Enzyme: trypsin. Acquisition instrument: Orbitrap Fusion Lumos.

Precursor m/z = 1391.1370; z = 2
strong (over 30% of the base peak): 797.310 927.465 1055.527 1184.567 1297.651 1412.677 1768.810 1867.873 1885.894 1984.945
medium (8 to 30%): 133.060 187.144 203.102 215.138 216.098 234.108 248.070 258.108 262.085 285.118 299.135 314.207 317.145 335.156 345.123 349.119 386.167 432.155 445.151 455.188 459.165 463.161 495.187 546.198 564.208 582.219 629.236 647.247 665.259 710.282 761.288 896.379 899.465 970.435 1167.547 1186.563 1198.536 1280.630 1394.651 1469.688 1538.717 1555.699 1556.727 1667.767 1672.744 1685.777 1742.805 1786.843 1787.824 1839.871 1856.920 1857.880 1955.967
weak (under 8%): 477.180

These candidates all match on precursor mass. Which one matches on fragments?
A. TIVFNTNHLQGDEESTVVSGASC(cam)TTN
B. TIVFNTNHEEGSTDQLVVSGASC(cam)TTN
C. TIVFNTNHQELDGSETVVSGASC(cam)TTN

C

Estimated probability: 0.99
Fragment matches:
y1 133.060
y2 234.108
y3 335.156
y4 495.187
y5 582.219
y7 710.282
y8 797.310
y9 896.379
b2 215.138
b3 314.207
b8 927.465
b9 1055.527
b10 1184.567
b11 1297.651
b12 1412.677
b13 1469.688
b14 1556.727
b15 1685.777
b16 1786.843
b17 1885.894
b18 1984.945
y2-H2O 216.098
y3-H2O 317.145
y4-H2O 477.180
y5-H2O 564.208
b10-NH3 1167.547
b11-NH3 1280.630
b14-H2O 1538.717
b15-H2O 1667.767
b16-H2O 1768.810
b17-H2O 1867.873
a2 187.144
internal-TT 203.102
internal-SC(cam) 248.070
internal-QE 258.108
internal-C(cam)T 262.085
internal-SC(cam)T 349.119